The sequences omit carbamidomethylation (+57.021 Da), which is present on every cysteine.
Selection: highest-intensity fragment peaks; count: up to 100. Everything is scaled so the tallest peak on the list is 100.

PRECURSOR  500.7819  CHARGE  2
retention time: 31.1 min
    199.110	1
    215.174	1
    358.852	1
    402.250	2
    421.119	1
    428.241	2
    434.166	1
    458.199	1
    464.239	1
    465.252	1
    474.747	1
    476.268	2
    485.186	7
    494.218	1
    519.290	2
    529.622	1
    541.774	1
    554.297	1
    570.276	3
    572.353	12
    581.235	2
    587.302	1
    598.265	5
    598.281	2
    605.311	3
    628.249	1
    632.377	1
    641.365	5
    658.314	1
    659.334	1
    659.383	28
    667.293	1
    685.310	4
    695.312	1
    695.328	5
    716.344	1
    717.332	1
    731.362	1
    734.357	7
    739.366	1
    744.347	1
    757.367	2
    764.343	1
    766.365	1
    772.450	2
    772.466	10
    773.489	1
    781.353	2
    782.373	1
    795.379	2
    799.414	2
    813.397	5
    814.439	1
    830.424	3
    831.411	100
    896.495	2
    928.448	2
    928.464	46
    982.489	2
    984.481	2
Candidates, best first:
1) NNISGILNR (prob. 98%)
Mods: none | Formula: C41H73N15O14 | Error: +3.1 ppm | Explained intensity: 18% | Cleavages seen: 4 of 8 | Neutral mass: 999.549 Da | Order not shown by the fragments: G5-I6, L7-R9
Annotation: 659.38: y6; 572.35: y5; 772.47: y7; 641.37: y6-H2O; 402.25: y3

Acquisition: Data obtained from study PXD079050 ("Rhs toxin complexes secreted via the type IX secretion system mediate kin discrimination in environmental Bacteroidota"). The sample under study is from Chryseobacterium nematophagum. Recorded for this sample: material: culture supernatant (secreted proteins); time: overnight culture; extract: TCA precipitation. The sample was digested using trypsin. Instrument for these spectra: timsTOF HT.